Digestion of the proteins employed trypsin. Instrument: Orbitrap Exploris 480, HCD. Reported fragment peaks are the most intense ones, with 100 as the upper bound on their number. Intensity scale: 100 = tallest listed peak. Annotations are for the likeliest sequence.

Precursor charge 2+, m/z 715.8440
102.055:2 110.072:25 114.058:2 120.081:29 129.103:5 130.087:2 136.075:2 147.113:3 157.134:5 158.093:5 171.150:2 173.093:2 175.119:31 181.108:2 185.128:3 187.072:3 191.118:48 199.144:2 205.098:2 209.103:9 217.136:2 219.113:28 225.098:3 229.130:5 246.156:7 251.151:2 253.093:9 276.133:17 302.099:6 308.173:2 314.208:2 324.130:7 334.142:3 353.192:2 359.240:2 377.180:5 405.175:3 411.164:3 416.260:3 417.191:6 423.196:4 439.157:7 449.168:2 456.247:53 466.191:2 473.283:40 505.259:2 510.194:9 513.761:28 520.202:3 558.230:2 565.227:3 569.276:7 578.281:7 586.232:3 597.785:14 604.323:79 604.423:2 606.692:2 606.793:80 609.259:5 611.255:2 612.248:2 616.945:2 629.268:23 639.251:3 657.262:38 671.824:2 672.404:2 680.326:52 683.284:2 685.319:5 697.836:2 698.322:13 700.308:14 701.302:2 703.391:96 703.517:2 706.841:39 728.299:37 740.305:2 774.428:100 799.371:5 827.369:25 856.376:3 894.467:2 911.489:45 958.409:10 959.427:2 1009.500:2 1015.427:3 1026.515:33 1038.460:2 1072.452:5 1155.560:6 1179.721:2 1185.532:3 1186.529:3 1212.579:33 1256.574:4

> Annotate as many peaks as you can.
175.119 -> y1, 246.156 -> y2, 359.240 -> y3, 416.260 -> y4, 473.283 -> y5, 604.323 -> y6, 703.391 -> y7, 774.428 -> y8, 911.489 -> y9, 456.247 -> y9^2, 1026.515 -> y10, 513.761 -> y10^2, 1155.560 -> y11, 578.281 -> y11^2, 1212.579 -> y12, 606.793 -> y12^2, 680.326 -> y13^2, 219.113 -> b2, 276.133 -> b3, 405.175 -> b4, 520.202 -> b5, 657.262 -> b6, 728.299 -> b7, 827.369 -> b8, 958.409 -> b9, 1015.427 -> b10, 1072.452 -> b11, 1185.532 -> b12, 1256.574 -> b13, 158.093 -> y1-NH3, 229.130 -> y2-NH3, 894.467 -> y9-NH3, 569.276 -> y11-H2O^2, 597.785 -> y12-H2O^2, 639.251 -> b6-H2O, 191.118 -> a2, 377.180 -> a4, 629.268 -> a6, 700.308 -> a7, 799.371 -> a8, 706.841 -> prec-H2O^2, 157.134 -> int. LA-CO, 181.108 -> int. HA-CO, 185.128 -> int. LA, 187.072 -> int. GE, 205.098 -> int. FG, 209.103 -> int. HA, 225.098 -> int. DH-CO, 253.093 -> int. DH, 302.099 -> int. GED, 308.173 -> int. HAV, 324.130 -> int. DHA, 334.142 -> int. FGE, 423.196 -> int. DHAV, 439.157 -> int. GEDH, 449.168 -> int. FGED, 102.055 -> imm E, 110.072 -> imm H, 120.081 -> imm F, 1186.529 -> b12 13C

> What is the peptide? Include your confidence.
AFGEDHAVMGGLAR
Certainty: 99%

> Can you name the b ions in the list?
b2, b3, b4, b5, b6, b7, b8, b9, b10, b11, b12 and b13.

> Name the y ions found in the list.
y1, y2, y3, y4, y5, y6, y7, y8, y9, y10, y11, y12 and y13.

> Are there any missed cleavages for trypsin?
Zero missed sites.

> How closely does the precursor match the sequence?
Theoretical m/z 715.8459; mass error -2.6 ppm.